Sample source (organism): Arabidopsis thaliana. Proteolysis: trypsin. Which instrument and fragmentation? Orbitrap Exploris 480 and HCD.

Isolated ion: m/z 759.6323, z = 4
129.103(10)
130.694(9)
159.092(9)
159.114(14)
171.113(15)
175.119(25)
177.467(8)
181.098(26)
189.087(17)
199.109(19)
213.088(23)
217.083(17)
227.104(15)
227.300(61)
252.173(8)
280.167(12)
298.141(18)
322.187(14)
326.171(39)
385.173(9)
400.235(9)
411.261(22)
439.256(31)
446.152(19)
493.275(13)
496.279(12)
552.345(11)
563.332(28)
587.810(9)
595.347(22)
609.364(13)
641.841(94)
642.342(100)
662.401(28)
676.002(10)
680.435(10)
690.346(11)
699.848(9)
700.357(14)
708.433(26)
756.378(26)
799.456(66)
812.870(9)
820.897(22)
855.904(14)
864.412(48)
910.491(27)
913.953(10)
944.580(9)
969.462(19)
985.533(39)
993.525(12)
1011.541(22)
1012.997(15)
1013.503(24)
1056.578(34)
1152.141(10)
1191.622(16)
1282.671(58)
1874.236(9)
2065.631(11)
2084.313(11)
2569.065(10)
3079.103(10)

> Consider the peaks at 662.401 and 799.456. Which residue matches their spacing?
The residue mass of histidine (H) is 137.059, which matches the gap of 137.055.

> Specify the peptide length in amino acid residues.
Residues: 27.

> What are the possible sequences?
1. IPDILGVSDTPTVSENDPEAWHVQIFR - 99%

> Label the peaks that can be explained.
* 642.342 = y(10)²⁺ 13C
* 641.841 = y(10)²⁺
* 799.456 = y(6)
* 1282.671 = y(10)
* 864.412 = y(14)²⁺
* 326.171 = b(3)
* 985.533 = y(7)
* 1056.578 = y(8)
* 439.256 = b(4)
* 563.332 = y(4)
* 662.401 = y(5)
* 910.491 = b(9)
* 756.378 = y(12)²⁺
* 181.098 = TP-H2O internal
* 708.433 = b(7)
* 175.119 = y(1)
* 1013.503 = y(17)²⁺ 13C
* 213.088 = PD internal
* 1011.541 = b(10)
* 411.261 = a(4)
* 820.897 = y(13)²⁺
* 595.347 = PDILGV internal
* 446.152 = SEND internal
* 199.109 = TP internal
* 298.141 = PEA internal
* 217.083 = DT internal
* 189.087 = DT-CO internal
* 1191.622 = b(12)-H2O
* 171.113 = LG internal
* 1012.997 = y(17)²⁺
* 227.104 = PE internal
* 855.904 = y(14)-NH3²⁺
* 322.187 = y(2)
* 609.364 = b(6)
* 493.275 = y(7)²⁺
* 993.525 = b(10)-H2O
* 496.279 = PDILG internal
* 690.346 = y(11)-H2O²⁺
* 552.345 = b(5)
* 913.953 = y(15)²⁺
* 680.435 = a(7)
* 400.235 = y(6)²⁺
* 159.092 = W immonium

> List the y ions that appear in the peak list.
y1, y2, y4, y5, y6, y7, y8, y10, y12, y13, y14, y15 and y17.